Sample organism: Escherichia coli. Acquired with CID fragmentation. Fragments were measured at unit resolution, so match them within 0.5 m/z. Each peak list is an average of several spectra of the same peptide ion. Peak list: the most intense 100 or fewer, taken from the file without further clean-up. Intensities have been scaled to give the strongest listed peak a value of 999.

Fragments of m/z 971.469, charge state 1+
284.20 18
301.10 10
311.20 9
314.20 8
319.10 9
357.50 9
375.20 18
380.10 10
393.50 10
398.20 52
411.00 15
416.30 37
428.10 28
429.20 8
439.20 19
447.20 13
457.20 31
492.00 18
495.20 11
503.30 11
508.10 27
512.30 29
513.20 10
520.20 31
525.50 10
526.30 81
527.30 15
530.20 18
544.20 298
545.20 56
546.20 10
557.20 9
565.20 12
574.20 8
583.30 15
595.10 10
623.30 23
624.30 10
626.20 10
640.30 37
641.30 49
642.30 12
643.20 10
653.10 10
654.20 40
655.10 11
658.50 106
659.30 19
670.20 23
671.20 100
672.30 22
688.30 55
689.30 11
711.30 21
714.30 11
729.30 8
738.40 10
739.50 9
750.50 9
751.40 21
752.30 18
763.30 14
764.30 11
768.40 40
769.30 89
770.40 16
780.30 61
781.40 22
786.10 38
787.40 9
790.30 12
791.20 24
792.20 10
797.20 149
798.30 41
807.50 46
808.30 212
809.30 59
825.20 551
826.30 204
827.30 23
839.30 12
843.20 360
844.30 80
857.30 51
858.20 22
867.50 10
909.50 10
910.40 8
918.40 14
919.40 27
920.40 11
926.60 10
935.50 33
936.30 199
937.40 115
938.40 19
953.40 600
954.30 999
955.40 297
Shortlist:
- NAQNPYHK, 0.99
Elemental formula: C42H62N14O13
Theoretical neutral mass: 970.4621 Da
Intensity explained: 50%
Cleavages seen: 3 of 7
Protein: Dipeptide-binding protein (dppA, P23847)
Location: 127-134
Taxon: Escherichia coli
Residues whose order the peaks leave open: N1-Q3, P5-H7
Fragment assignments: 544.20 (y4) | 545.20 (y4 isotope) | 658.50 (y5) | 769.30 (y6-NH3) | 770.40 (y6-NH3 isotope) | 797.20 (a7) | 825.20 (b7) | 826.30 (b7 isotope) | 953.40 (precursor-H2O) | 954.30 (precursor-NH3)